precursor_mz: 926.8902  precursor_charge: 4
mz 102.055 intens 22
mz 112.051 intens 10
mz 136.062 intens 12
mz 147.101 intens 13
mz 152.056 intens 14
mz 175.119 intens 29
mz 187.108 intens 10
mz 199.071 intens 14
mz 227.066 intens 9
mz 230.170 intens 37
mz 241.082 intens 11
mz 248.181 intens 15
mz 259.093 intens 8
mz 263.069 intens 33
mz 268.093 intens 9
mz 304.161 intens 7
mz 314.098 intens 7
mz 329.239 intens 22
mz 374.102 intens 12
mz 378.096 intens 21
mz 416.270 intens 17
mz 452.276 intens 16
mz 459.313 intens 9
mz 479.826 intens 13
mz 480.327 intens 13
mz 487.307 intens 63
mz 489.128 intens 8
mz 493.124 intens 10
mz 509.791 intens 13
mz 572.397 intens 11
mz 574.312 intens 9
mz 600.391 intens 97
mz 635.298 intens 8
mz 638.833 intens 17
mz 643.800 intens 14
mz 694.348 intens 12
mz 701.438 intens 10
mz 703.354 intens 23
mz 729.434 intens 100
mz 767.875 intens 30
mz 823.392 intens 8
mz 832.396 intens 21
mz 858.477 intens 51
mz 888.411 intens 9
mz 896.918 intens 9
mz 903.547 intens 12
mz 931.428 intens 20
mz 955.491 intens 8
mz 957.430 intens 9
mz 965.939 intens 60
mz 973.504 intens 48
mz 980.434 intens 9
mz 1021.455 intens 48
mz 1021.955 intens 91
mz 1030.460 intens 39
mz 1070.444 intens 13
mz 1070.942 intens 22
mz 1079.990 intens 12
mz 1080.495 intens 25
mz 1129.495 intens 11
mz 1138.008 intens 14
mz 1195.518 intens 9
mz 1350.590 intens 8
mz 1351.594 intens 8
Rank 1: (tmt)-VSALEEDM(ox)DDVES(ph)S(ph)EEEEEEDEK(tmt)LER
Conf.: 99%
Modified residues: a TMT 6/10/11-plex tag on the N-terminus, oxidation on M8, phosphorylation on S13, phosphorylation on S14 and a TMT 6/10/11-plex tag on K23 | Precursor error: +4.5 ppm | Share of listed intensity explained: 60% | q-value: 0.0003 | Protein match: Pre-mRNA-splicing factor 38A (PRPF38A, Q8NAV1) | Protein positions: 181-206 | Species: Homo sapiens | Residues the ladder does not order: M8-D10, V11-S14, E22-L24
Annotation: [(102.055, "E immonium"), (175.119, "y1"), (230.170, "cleaved tag"), (241.082, "int EE-H2O"), (259.093, "int EE"), (263.069, "int DM(ox)"), (304.161, "y2"), (329.239, "b1"), (378.096, "int DM(ox)D"), (416.270, "b2"), (452.276, "y5++"), (459.313, "a3"), (487.307, "b3"), (493.124, "int DM(ox)DD"), (509.791, "y6++"), (572.397, "a4"), (574.312, "y7++"), (600.391, "b4"), (638.833, "y8++"), (694.348, "y9-H2O++"), (701.438, "a5"), (703.354, "y9++"), (729.434, "b5"), (767.875, "y10++"), (823.392, "y11-H2O++"), (832.396, "y11++"), (858.477, "b6"), (888.411, "y12-NH3++"), (896.918, "y12++"), (903.547, "y5"), (931.428, "y13-H3PO4++"), (955.491, "b7-H2O"), (973.504, "b7"), (1350.590, "b10"), (1351.594, "b10 M+1")]

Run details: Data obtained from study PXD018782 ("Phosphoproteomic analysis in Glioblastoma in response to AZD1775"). Origin (species): Homo sapiens. Sample details: strain: patient-derived xenograft line GBM84; material: glioblastoma xenograft tumour tissue; health: glioblastoma; method: TMT6plex labelling. Proteins were subjected to digestion with trypsin. Peptide fragmentation: HCD.